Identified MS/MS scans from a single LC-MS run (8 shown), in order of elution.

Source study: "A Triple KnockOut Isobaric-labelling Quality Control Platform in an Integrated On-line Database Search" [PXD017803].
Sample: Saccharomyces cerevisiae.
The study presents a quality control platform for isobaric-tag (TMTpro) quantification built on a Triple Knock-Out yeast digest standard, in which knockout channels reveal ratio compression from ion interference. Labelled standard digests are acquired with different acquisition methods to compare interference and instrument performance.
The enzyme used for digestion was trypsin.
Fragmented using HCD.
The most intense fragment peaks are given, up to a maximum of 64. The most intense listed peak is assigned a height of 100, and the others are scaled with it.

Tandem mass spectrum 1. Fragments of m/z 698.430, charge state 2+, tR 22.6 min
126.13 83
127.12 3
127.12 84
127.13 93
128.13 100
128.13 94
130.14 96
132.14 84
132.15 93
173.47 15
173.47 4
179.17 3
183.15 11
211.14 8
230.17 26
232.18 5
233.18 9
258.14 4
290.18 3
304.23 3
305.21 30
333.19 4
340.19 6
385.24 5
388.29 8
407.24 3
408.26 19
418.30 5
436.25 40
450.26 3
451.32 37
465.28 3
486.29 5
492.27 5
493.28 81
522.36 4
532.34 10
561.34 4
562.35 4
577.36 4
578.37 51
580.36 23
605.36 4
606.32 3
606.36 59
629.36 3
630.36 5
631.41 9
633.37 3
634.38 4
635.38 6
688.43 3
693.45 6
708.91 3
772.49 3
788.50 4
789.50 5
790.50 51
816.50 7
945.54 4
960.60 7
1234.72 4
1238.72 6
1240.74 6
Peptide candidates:
* [+304.2054]-MGLPIEK[+304.2054] | 0.99
What each peak is:
126.13 83 ?
127.12 3 ?
127.12 84 ?
127.13 93 ?
128.13 100 ?
128.13 94 ?
130.14 96 ?
132.14 84 ?
132.15 93 ?
173.47 15 ?
173.47 4 ?
179.17 3 ?
183.15 11 ?
211.14 8 ?
230.17 26 ?
232.18 5 ?
233.18 9 ?
258.14 4 ?
290.18 3 ?
304.23 3 ?
305.21 30 tag ion
333.19 4 ?
340.19 6 int PIE
385.24 5 ?
388.29 8 ?
407.24 3 ?
408.26 19 a1
418.30 5 ?
436.25 40 b1
450.26 3 ?
451.32 37 y1
465.28 3 a2
486.29 5 ?
492.27 5 ?
493.28 81 b2
522.36 4 ?
532.34 10 ?
561.34 4 ?
562.35 4 y2-H2O
577.36 4 ?
578.37 51 a3
580.36 23 y2
605.36 4 ?
606.32 3 ?
606.36 59 b3
629.36 3 ?
630.36 5 ?
631.41 9 ?
633.37 3 ?
634.38 4 ?
635.38 6 ?
688.43 3 ?
693.45 6 y3
708.91 3 ?
772.49 3 y4-H2O
788.50 4 a5
789.50 5 ?
790.50 51 y4
816.50 7 b5
945.54 4 b6
960.60 7 y6
1234.72 4 ?
1238.72 6 ?
1240.74 6 ?

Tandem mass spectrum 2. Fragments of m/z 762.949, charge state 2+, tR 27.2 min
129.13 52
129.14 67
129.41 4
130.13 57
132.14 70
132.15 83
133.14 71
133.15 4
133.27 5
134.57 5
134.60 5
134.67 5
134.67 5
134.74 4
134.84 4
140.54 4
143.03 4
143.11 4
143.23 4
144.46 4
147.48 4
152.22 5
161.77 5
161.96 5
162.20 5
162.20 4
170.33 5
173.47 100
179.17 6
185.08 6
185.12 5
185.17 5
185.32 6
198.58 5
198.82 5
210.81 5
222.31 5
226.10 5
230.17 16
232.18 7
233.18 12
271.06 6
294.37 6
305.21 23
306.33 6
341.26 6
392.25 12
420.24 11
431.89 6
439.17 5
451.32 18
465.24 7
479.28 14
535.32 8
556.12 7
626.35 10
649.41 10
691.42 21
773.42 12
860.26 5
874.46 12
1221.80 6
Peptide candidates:
* [+304.2054]-SSFFTLSK[+304.2054] | 0.90
What each peak is:
129.13 52 ?
129.14 67 ?
129.41 4 ?
130.13 57 ?
132.14 70 ?
132.15 83 ?
133.14 71 ?
133.15 4 ?
133.27 5 ?
134.57 5 ?
134.60 5 ?
134.67 5 ?
134.67 5 ?
134.74 4 ?
134.84 4 ?
140.54 4 ?
143.03 4 ?
143.11 4 ?
143.23 4 ?
144.46 4 ?
147.48 4 ?
152.22 5 ?
161.77 5 ?
161.96 5 ?
162.20 5 ?
162.20 4 ?
170.33 5 ?
173.47 100 ?
179.17 6 ?
185.08 6 ?
185.12 5 ?
185.17 5 ?
185.32 6 ?
198.58 5 ?
198.82 5 ?
210.81 5 ?
222.31 5 ?
226.10 5 ?
230.17 16 ?
232.18 7 ?
233.18 12 ?
271.06 6 ?
294.37 6 ?
305.21 23 tag ion
306.33 6 ?
341.26 6 ?
392.25 12 b1
420.24 11 ?
431.89 6 ?
439.17 5 ?
451.32 18 y1
465.24 7 ?
479.28 14 b2
535.32 8 ?
556.12 7 ?
626.35 10 b3
649.41 10 ?
691.42 21 ?
773.42 12 b4
860.26 5 ?
874.46 12 b5
1221.80 6 ?

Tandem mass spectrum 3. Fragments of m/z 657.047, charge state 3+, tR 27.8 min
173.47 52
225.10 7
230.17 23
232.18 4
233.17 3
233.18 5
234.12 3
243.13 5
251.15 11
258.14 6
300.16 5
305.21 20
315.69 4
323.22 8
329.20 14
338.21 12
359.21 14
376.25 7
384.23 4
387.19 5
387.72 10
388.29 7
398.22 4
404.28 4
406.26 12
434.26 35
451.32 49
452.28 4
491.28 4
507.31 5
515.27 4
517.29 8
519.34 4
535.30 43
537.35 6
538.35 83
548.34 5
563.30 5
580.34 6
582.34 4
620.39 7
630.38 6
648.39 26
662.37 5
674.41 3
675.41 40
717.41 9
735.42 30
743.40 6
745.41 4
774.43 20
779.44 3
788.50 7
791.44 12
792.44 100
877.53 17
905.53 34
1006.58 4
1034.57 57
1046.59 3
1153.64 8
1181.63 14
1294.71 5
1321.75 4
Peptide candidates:
* [+304.2054]-ETLSGLEFLHSK[+304.2054] | 0.99
What each peak is:
173.47 52 ?
225.10 7 int HS
230.17 23 ?
232.18 4 ?
233.17 3 ?
233.18 5 ?
234.12 3 ?
243.13 5 int LE
251.15 11 int LH
258.14 6 int LSG
300.16 5 int GLE
305.21 20 tag ion
315.69 4 ?
323.22 8 ?
329.20 14 y3-H2O++
338.21 12 y3++
359.21 14 ?
376.25 7 ?
384.23 4 ?
387.19 5 int SGLE
387.72 10 ?
388.29 7 ?
398.22 4 int FLH
404.28 4 ?
406.26 12 a1
434.26 35 b1
451.32 49 y1
452.28 4 ?
491.28 4 ?
507.31 5 a2
515.27 4 ?
517.29 8 b2-H2O
519.34 4 ?
535.30 43 b2
537.35 6 ?
538.35 83 y2
548.34 5 ?
563.30 5 ?
580.34 6 y7-H2O++
582.34 4 ?
620.39 7 a3
630.38 6 b3-H2O
648.39 26 b3
662.37 5 ?
674.41 3 ?
675.41 40 y3
717.41 9 b4-H2O
735.42 30 b4
743.40 6 ?
745.41 4 ?
774.43 20 b5-H2O
779.44 3 ?
788.50 7 y4
791.44 12 ?
792.44 100 b5
877.53 17 a6
905.53 34 b6
1006.58 4 a7
1034.57 57 b7
1046.59 3 y6-H2O
1153.64 8 a8
1181.63 14 b8
1294.71 5 b9
1321.75 4 y9

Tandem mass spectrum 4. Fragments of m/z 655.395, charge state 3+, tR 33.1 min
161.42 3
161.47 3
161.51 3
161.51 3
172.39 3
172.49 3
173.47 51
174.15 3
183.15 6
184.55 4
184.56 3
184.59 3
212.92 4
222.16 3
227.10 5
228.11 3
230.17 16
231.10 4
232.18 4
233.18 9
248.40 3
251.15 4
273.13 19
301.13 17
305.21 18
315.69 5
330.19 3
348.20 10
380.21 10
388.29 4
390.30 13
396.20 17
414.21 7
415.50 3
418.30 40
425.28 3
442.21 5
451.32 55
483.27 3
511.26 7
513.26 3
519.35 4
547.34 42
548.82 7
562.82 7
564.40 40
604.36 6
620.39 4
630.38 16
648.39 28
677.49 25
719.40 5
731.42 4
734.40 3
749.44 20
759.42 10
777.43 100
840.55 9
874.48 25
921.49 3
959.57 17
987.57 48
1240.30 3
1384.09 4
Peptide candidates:
* [+304.2054]-LETEPLHYLIK[+304.2054] | 0.99
What each peak is:
161.42 3 ?
161.47 3 ?
161.51 3 ?
161.51 3 ?
172.39 3 ?
172.49 3 ?
173.47 51 ?
174.15 3 ?
183.15 6 ?
184.55 4 ?
184.56 3 ?
184.59 3 ?
212.92 4 ?
222.16 3 ?
227.10 5 int EP
228.11 3 ?
230.17 16 ?
231.10 4 int ET
232.18 4 ?
233.18 9 ?
248.40 3 ?
251.15 4 int LH
273.13 19 int HY-CO
301.13 17 int HY
305.21 18 tag ion
315.69 5 ?
330.19 3 ?
348.20 10 int PLH
380.21 10 ?
388.29 4 ?
390.30 13 a1
396.20 17 ?
414.21 7 int LHY
415.50 3 ?
418.30 40 b1
425.28 3 ?
442.21 5 ?
451.32 55 y1
483.27 3 ?
511.26 7 int PLHY
513.26 3 ?
519.35 4 a2
547.34 42 b2
548.82 7 ?
562.82 7 b7++
564.40 40 y2
604.36 6 ?
620.39 4 a3
630.38 16 b3-H2O
648.39 28 b3
677.49 25 y3
719.40 5 ?
731.42 4 ?
734.40 3 ?
749.44 20 a4
759.42 10 b4-H2O
777.43 100 b4
840.55 9 y4
874.48 25 b5
921.49 3 ?
959.57 17 a6
987.57 48 b6
1240.30 3 ?
1384.09 4 ?

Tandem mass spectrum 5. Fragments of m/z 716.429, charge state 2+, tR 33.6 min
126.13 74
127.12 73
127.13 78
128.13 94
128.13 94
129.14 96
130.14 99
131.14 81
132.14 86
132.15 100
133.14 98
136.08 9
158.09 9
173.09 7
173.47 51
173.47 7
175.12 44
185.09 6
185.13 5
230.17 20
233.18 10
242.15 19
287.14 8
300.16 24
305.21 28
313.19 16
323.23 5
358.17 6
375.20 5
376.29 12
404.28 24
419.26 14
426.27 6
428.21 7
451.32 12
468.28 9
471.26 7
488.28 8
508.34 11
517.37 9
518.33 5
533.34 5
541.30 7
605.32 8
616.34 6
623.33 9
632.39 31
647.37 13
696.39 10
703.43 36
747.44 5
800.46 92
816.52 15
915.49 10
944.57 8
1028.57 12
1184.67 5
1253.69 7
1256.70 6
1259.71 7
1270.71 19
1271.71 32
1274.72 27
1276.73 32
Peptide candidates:
* [+304.2054]-VLDALQLAER | 0.99
What each peak is:
126.13 74 ?
127.12 73 ?
127.13 78 ?
128.13 94 ?
128.13 94 ?
129.14 96 ?
130.14 99 ?
131.14 81 ?
132.14 86 ?
132.15 100 ?
133.14 98 ?
136.08 9 ?
158.09 9 y1-NH3
173.09 7 ?
173.47 51 ?
173.47 7 ?
175.12 44 y1
185.09 6 ?
185.13 5 ?
230.17 20 ?
233.18 10 ?
242.15 19 ?
287.14 8 y2-NH3
300.16 24 int LDA
305.21 28 tag ion
313.19 16 int ALQ
323.23 5 ?
358.17 6 y3-NH3
375.20 5 y3
376.29 12 a1
404.28 24 b1
419.26 14 ?
426.27 6 int ALQL
428.21 7 int DALQ
451.32 12 ?
468.28 9 ?
471.26 7 y4-NH3
488.28 8 y4
508.34 11 ?
517.37 9 b2
518.33 5 ?
533.34 5 ?
541.30 7 ?
605.32 8 ?
616.34 6 y5
623.33 9 ?
632.39 31 b3
647.37 13 ?
696.39 10 ?
703.43 36 b4
747.44 5 ?
800.46 92 y7
816.52 15 b5
915.49 10 y8
944.57 8 b6
1028.57 12 y9
1184.67 5 ?
1253.69 7 ?
1256.70 6 ?
1259.71 7 ?
1270.71 19 ?
1271.71 32 ?
1274.72 27 ?
1276.73 32 ?

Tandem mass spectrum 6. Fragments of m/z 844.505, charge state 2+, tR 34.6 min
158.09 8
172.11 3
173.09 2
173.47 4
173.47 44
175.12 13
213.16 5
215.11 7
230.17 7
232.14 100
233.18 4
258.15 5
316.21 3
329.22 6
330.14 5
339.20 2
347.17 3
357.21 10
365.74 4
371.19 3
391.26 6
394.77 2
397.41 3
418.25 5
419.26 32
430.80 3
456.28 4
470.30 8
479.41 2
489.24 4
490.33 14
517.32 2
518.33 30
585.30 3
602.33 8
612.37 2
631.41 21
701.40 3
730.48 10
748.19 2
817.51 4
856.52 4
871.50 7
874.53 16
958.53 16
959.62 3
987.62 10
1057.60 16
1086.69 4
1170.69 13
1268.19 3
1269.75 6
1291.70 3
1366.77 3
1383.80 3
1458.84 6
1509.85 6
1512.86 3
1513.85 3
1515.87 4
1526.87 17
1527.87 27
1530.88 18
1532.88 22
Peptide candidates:
* [+304.2054]-NVIVSGIVLAADGR | 0.99
What each peak is:
158.09 8 y1-NH3
172.11 3 ?
173.09 2 ?
173.47 4 ?
173.47 44 ?
175.12 13 y1
213.16 5 int VI
215.11 7 y2-NH3
230.17 7 ?
232.14 100 y2
233.18 4 ?
258.15 5 int SGI
316.21 3 ?
329.22 6 ?
330.14 5 y3-NH3
339.20 2 ?
347.17 3 y3
357.21 10 int IVSG
365.74 4 ?
371.19 3 int LAAD
391.26 6 a1
394.77 2 ?
397.41 3 ?
418.25 5 ?
419.26 32 b1
430.80 3 ?
456.28 4 ?
470.30 8 ?
479.41 2 ?
489.24 4 y5
490.33 14 a2
517.32 2 ?
518.33 30 b2
585.30 3 y6-NH3
602.33 8 y6
612.37 2 ?
631.41 21 b3
701.40 3 y7
730.48 10 b4
748.19 2 ?
817.51 4 b5
856.52 4 b6-H2O
871.50 7 y9
874.53 16 b6
958.53 16 y10
959.62 3 a7
987.62 10 b7
1057.60 16 y11
1086.69 4 b8
1170.69 13 y12
1268.19 3 ?
1269.75 6 y13
1291.70 3 ?
1366.77 3 ?
1383.80 3 ?
1458.84 6 ?
1509.85 6 ?
1512.86 3 ?
1513.85 3 ?
1515.87 4 ?
1526.87 17 ?
1527.87 27 ?
1530.88 18 ?
1532.88 22 ?

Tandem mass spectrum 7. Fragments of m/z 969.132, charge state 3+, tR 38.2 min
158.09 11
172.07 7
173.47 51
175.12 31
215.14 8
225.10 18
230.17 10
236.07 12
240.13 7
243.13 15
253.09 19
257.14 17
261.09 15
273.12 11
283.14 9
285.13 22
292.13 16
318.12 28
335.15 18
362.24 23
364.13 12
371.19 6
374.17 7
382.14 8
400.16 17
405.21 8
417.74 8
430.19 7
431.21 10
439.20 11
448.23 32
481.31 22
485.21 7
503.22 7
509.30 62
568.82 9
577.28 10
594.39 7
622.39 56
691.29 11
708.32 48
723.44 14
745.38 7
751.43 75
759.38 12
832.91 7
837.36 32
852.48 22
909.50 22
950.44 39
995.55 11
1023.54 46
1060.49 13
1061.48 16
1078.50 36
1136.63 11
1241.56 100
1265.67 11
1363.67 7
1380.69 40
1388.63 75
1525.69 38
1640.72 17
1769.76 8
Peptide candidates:
* [+304.2054]-GFLETGNLEDHFYQLEMELC[+57.0215]R | 0.99
What each peak is:
158.09 11 y1-NH3
172.07 7 int GN
173.47 51 ?
175.12 31 y1
215.14 8 int LE-CO
225.10 18 int DH-CO
230.17 10 ?
236.07 12 ?
240.13 7 ?
243.13 15 int LE
253.09 19 int DH
257.14 17 int HF-CO
261.09 15 int EM
273.12 11 int TGN
283.14 9 ?
285.13 22 int HF
292.13 16 int YQ
318.12 28 y2-NH3
335.15 18 y2
362.24 23 b1
364.13 12 int EDH-H2O
371.19 6 int QLE
374.17 7 int LEM
382.14 8 int EDH
400.16 17 int DHF
405.21 8 int YQL
417.74 8 ?
430.19 7 ?
431.21 10 y3-NH3
439.20 11 int FYQ
448.23 32 y3
481.31 22 a2
485.21 7 ?
503.22 7 int LEME
509.30 62 b2
568.82 9 ?
577.28 10 y4
594.39 7 a3
622.39 56 b3
691.29 11 y5-NH3
708.32 48 y5
723.44 14 a4
745.38 7 ?
751.43 75 b4
759.38 12 b11++
832.91 7 b12++
837.36 32 y6
852.48 22 b5
909.50 22 b6
950.44 39 y7
995.55 11 a7
1023.54 46 b7
1060.49 13 y8-H2O
1061.48 16 y8-NH3
1078.50 36 y8
1136.63 11 b8
1241.56 100 y9
1265.67 11 b9
1363.67 7 b10-NH3
1380.69 40 b10
1388.63 75 y10
1525.69 38 y11
1640.72 17 y12
1769.76 8 y13

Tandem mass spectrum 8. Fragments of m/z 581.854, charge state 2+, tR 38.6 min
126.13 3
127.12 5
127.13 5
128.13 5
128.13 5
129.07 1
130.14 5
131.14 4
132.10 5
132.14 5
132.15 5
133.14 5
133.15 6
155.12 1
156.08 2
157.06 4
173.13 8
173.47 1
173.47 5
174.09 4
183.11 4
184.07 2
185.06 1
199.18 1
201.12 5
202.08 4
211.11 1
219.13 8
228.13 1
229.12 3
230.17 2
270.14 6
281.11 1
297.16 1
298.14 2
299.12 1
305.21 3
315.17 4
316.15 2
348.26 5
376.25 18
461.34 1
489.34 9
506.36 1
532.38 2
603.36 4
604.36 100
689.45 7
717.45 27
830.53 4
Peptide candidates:
* [+304.2054]-ALDLLNSI | 0.99
What each peak is:
126.13 3 ?
127.12 5 ?
127.13 5 ?
128.13 5 ?
128.13 5 ?
129.07 1 ?
130.14 5 ?
131.14 4 ?
132.10 5 y1
132.14 5 ?
132.15 5 ?
133.14 5 ?
133.15 6 ?
155.12 1 ?
156.08 2 ?
157.06 4 ?
173.13 8 ?
173.47 1 ?
173.47 5 ?
174.09 4 int NS-CO
183.11 4 ?
184.07 2 int NS-H2O
185.06 1 ?
199.18 1 ?
201.12 5 y2-H2O
202.08 4 int NS
211.11 1 ?
219.13 8 y2
228.13 1 int LN
229.12 3 int LD
230.17 2 ?
270.14 6 ?
281.11 1 ?
297.16 1 ?
298.14 2 ?
299.12 1 ?
305.21 3 tag ion
315.17 4 y3-H2O
316.15 2 y3-NH3
348.26 5 a1
376.25 18 b1
461.34 1 a2
489.34 9 b2
506.36 1 ?
532.38 2 ?
603.36 4 ?
604.36 100 b3
689.45 7 a4
717.45 27 b4
830.53 4 b5